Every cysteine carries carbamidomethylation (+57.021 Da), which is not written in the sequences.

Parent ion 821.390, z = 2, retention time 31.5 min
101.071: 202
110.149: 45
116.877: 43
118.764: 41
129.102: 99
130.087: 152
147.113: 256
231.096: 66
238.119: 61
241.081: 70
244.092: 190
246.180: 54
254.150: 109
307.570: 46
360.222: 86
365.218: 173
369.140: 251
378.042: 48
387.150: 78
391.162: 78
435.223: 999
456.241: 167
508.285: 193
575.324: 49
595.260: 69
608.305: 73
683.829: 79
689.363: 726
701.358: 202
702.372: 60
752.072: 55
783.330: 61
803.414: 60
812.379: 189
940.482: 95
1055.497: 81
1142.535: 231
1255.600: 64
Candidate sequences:
#1 EEQLSDHTDNLNVK: 0.99
PTMs: none; Theoretical neutral mass: 1640.7642 Da; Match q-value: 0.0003; Neutral mass: 1640.765 Da; Order not shown by the fragments: E1-Q3, D9-L11
Labelled peaks: imm(Q) at 101.07, y1-H2O at 129.10, y1-NH3 at 130.09, y1 at 147.11, a2 at 231.10, b2-H2O at 241.08, y2 at 246.18, y3 at 360.22, b3-H2O at 369.14, b3 at 387.15, y12-NH3 2+ at 683.83, y6 at 702.37, y7 at 803.41, p-H2O 2+ at 812.38, y8 at 940.48, y9 at 1055.50, y10 at 1142.54

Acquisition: Sample origin: Bacillus amyloliquefaciens. The sample: strain: Ba168 (CGMCC 6462); material: culture supernatant proteins; medium: inorganic nitrogen medium (glucose, ammonium sulfate); time: 72 h; extract: ammonium sulfate precipitate, tryptic digest. Digest: trypsin. The instrument was Q Exactive.